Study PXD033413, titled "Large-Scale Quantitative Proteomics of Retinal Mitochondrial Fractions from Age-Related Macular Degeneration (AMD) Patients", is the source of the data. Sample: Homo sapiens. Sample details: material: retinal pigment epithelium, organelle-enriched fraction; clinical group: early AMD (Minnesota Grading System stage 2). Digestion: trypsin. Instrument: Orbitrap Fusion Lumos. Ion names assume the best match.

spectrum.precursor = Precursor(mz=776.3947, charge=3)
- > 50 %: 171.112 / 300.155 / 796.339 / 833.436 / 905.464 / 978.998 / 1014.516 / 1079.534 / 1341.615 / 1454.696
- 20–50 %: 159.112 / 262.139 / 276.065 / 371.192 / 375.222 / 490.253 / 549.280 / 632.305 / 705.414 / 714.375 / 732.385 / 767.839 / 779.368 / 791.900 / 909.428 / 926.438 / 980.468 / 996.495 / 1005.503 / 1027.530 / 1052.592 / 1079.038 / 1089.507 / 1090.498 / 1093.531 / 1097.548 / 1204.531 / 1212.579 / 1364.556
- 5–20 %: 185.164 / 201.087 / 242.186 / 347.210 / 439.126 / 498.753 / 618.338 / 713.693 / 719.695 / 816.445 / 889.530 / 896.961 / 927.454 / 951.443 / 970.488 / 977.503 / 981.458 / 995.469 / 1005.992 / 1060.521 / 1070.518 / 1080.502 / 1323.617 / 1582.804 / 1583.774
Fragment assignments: b2 171.112, y16++ 905.464, y18++ 1014.516, y17++ 978.998, y7 833.436, y9-H2O 1079.534, b3 300.155, y11 1341.615, y12 1454.696, y19++ 1079.038, y4 490.253, y8 996.495, y9 1097.548, y3 375.222, y10 1212.579, y6 732.385, b4 371.192, y2 262.139, y13++ 791.900, b7 632.305, y6-H2O 714.375, y9++ 549.280, y18-H2O++ 1005.503, y19+++ 719.695, y11-H2O 1323.617, y18-NH3++ 1005.992, y19-NH3++ 1070.518, y17-NH3++ 970.488, y5 618.338, int EA 201.087, y8++ 498.753, y13 1582.804, int LK 242.186
Matches:
#1 GLEAFGGLKLEDTYTNKDLDK (99%)
Precursor error: -3.0 ppm | Explained intensity: 63% | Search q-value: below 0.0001 | Species: Homo sapiens | Order not shown by the fragments: G1-L2, D20-K21